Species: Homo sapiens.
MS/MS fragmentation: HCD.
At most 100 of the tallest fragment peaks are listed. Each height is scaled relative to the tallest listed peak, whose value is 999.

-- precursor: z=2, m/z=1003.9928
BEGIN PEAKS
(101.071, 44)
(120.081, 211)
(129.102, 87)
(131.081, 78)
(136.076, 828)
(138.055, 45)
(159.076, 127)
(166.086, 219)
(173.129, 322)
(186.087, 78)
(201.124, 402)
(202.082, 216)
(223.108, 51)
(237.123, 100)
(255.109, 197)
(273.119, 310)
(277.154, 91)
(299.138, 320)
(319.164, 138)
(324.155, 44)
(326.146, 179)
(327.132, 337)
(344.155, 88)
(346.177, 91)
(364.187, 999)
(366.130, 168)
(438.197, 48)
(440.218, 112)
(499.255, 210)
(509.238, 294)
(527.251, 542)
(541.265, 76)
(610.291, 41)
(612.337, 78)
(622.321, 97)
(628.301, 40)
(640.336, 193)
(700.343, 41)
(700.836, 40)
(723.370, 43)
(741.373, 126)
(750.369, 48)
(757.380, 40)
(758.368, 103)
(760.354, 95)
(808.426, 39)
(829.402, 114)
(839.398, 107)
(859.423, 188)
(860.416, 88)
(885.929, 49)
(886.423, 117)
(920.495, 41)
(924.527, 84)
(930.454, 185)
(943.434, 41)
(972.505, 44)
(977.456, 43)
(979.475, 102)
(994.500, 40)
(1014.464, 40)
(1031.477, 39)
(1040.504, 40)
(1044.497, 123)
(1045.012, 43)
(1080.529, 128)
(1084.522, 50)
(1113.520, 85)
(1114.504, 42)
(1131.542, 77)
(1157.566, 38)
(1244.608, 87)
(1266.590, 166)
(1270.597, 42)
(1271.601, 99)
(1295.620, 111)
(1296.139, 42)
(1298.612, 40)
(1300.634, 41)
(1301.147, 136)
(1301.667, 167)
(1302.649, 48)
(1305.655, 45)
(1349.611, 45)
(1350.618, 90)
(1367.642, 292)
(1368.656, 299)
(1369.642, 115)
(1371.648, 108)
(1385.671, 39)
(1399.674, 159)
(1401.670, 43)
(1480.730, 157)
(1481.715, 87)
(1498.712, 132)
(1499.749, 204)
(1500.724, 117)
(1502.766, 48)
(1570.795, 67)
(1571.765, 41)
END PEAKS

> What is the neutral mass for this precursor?
2005.971 Da, the result of (m/z minus 1.00728) times 2.

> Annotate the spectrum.
166.086,y1
237.123,y2
324.155,y3
438.197,y4
509.238,y5
1080.529,y10
1266.590,y12
1367.642,y13
1480.730,y14
201.124,b2
364.187,b3
527.251,b4
640.336,b5
741.373,b6
1014.464,b9
1271.601,b11
1399.674,b12
700.343,b12^2
885.929,b16^2
1350.618,y13-NH3
346.177,b3-H2O
622.321,b5-H2O
723.370,b6-H2O
1481.715,b13-NH3
173.129,a2
499.255,a4
612.337,a5
131.081,TG-CO internal
159.076,TG internal
186.087,AN internal
202.082,NS internal
255.109,ANS-H2O internal
273.119,ANS internal
277.154,IY internal
299.138,YY-CO internal
327.132,YY internal
344.155,ANSA internal
440.218,IYY internal
541.265,YYIT internal
101.071,imm(Q)
120.081,imm(F)
136.076,imm(Y)
1368.656,y13 isotope

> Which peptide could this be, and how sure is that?
1. SIYYITGESKEQVANSAF (almost certain, 99%)

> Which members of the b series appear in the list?
b2, b3, b4, b5, b6, b9, b11, b12 and b16.

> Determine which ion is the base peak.
The peak at m/z 364.187 is b3: the first 3 residues (SIY), charge 1+.

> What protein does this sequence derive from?
Heat shock protein HSP 90-beta (HSP90AB1, P08238), residues 482 to 499 (other genes whose proteins hold it: 1).

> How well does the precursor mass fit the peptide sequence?
theoretical_mz=1003.9889; error=+3.9 ppm.